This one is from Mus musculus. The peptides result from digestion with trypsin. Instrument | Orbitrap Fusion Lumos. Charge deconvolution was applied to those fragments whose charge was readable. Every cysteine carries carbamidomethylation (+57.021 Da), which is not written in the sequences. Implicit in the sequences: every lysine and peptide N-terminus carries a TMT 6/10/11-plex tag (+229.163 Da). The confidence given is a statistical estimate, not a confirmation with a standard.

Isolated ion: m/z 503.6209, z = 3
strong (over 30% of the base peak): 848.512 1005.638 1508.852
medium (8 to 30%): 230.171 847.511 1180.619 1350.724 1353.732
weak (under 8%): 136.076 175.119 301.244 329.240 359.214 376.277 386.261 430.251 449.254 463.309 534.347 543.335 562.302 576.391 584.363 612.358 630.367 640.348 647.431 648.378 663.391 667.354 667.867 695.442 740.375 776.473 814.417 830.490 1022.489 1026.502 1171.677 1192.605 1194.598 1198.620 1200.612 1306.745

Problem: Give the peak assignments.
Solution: 175.119 (y1 +R), 695.442 (y3 +KY), 449.254 (y5(2+) +SD), 562.302 (y7(2+) +PE), 1180.619 (y8 +G), 329.240 (b1 +V), 386.261 (b2 +G), 612.358 (b4 +PE), 814.417 (b6 +SD), 1171.677 (b7 +K), 667.867 (b8(2+) +Y), 301.244 (a1), 584.363 (a4), 1508.852 (prec), 136.076 (imm. Y), 230.171 (whole tag)

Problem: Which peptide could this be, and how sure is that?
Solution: {"VGPESDKYR": "99%"}

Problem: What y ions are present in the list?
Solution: y1, y3, y5, y7 and y8.

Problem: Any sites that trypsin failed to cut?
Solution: Yes; the enzyme missed 1, after K7.

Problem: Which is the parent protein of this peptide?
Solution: Fibrinogen gamma chain (Fgg, Q8VCM7), residues 292 to 300.